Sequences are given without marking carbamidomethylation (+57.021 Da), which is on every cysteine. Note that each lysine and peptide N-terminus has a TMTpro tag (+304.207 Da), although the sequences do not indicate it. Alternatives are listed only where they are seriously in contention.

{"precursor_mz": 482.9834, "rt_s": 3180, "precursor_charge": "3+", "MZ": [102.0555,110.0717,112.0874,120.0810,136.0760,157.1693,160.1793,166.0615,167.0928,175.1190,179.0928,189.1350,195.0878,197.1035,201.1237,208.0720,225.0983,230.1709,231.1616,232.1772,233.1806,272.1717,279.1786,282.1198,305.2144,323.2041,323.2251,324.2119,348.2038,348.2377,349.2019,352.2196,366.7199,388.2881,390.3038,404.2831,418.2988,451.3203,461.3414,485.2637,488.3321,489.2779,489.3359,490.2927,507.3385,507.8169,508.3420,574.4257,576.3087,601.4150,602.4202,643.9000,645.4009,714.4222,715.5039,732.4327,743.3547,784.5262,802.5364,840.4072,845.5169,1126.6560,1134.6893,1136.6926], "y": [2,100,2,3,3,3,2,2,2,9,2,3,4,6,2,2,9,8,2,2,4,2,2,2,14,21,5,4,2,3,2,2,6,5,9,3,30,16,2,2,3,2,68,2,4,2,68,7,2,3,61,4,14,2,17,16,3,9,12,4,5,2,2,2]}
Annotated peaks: {"451.3203": "y1 +K", "508.3420": "y2 +G", "645.4009": "y3 +H", "323.2041": "y3++", "732.4327": "y4 +S", "366.7199": "y4++", "845.5169": "y5 +I", "418.2988": "b1 +I", "489.3359": "b2 +A", "602.4202": "b3 +I", "715.5039": "b4 +I", "802.5364": "b5 +S", "714.4222": "y4-H2O", "784.5262": "b5-H2O", "390.3038": "a1", "461.3414": "a2", "574.4257": "a3", "167.0928": "int(HG-CO)", "195.0878": "int(HG)", "197.1035": "int(SH-CO)", "201.1237": "int(IS)", "225.0983": "int(SH)", "282.1198": "int(SHG)", "110.0717": "imm. H", "305.2144": "cleaved tag"}
Top candidate: IAIISHGK
Reliability: 0.99
Modifications: only the fixed ones
Elemental formula: C54[13C]14H117N13[15N]4O16
Backbone bonds with an ion: 7 of 7
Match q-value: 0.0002
Observed mass: 1445.928 Da
Stretches of unproven order: none

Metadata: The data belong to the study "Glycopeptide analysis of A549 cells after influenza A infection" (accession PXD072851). Recorded for this sample: organism: Homo sapiens; influenza A virus; strain: A549; material: cells; fraction: F14. The proteins were cleaved with trypsin. Fragmentation by HCD.